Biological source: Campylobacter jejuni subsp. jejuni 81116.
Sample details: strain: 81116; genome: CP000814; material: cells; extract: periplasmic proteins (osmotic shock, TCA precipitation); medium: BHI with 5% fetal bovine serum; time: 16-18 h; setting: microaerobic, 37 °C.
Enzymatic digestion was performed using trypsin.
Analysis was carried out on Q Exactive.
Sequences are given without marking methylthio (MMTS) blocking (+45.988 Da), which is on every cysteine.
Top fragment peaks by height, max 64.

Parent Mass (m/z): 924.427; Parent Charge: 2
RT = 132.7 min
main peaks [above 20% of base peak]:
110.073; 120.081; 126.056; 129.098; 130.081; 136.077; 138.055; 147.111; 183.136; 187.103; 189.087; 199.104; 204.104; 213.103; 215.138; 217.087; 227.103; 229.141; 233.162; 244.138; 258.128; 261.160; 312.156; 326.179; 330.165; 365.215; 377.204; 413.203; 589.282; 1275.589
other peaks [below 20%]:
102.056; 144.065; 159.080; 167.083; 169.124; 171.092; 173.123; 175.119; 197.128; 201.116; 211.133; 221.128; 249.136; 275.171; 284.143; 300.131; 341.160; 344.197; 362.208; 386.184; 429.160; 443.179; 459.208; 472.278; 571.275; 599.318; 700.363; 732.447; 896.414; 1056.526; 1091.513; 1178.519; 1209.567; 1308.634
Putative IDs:
1) SEIENPSDEFTSFFAK | 90%
Mods: none; Elemental formula: C83H118N18O30; Monoisotopic mass: 1846.8261 Da; Backbone bonds with an ion: 9 of 15; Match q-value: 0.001; Precursor neutral mass: 1846.839 Da; Order taken from the database: S1-I3, D8-F10, S12-F13, F14-A15
Fragment ions: 120.081 F immonium, 1275.589 y11+, 147.111 y1+, 189.087 a2+, 312.156 b3-H2O+, 330.165 b3+, 365.215 y3+, 1178.519 y10+, 102.056 E immonium, 700.363 y6+, 599.318 y5+, 429.160 internal PSDE, 459.208 b4+, 1091.513 y9+